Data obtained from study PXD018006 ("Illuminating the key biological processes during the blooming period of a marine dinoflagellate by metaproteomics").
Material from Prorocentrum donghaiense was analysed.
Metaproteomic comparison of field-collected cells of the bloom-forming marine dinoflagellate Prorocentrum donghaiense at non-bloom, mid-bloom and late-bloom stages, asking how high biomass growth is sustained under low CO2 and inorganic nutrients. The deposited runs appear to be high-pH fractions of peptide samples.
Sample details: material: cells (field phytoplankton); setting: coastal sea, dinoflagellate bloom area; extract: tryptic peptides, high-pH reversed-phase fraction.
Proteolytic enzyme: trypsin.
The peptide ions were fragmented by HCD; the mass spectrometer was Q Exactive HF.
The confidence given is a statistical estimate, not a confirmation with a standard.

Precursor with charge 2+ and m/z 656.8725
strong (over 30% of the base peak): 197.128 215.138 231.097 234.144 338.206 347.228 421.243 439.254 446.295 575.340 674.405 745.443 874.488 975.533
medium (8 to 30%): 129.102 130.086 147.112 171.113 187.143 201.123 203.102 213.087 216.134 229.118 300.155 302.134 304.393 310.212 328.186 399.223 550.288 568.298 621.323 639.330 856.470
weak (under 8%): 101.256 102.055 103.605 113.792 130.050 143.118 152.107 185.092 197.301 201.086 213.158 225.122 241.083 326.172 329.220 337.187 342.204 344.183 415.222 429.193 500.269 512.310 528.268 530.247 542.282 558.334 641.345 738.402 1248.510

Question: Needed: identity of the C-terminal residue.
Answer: Lysine (K).

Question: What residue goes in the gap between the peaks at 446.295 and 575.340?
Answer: The residue mass of glutamate (E) is 129.043, which matches the gap of 129.045.

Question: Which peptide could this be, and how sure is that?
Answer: [Gln->pyro-Glu]-QLLTEAVEVLSK [0.99]

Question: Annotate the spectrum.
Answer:
102.055: imm. E
129.102: y1-H2O
130.086: y1-NH3
143.118: int AV-CO
147.112: y1
171.113: int AV
187.143: int LT-CO
197.128: a2
201.086: int EA
201.123: int LS
203.102: int TE-CO
213.087: int TE-H2O
213.158: int VL
215.138: int LT
216.134: y2-H2O
225.122: b2
229.118: int VE
231.097: int TE
234.144: y2
300.155: int EAV
302.134: int TEA
310.212: a3
326.172: int LTE-H2O
328.186: int VEV
329.220: y3-H2O
338.206: b3
342.204: int EVL
344.183: int LTE
347.228: y3
399.223: int AVEV
421.243: b4-H2O
439.254: b4
446.295: y4
550.288: b5-H2O
568.298: b5
575.340: y5
621.323: b6-H2O
639.330: b6
674.405: y6
738.402: b7
745.443: y7
856.470: y8-H2O
874.488: y8
975.533: y9

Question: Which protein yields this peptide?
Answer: NADP-dependent oxidoreductase domain-containing protein (PCOR1329_LOCUS298, A0ABN9P765, Prorocentrum cordatum), residues 102 to 113.

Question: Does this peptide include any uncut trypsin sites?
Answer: No missed cleavages.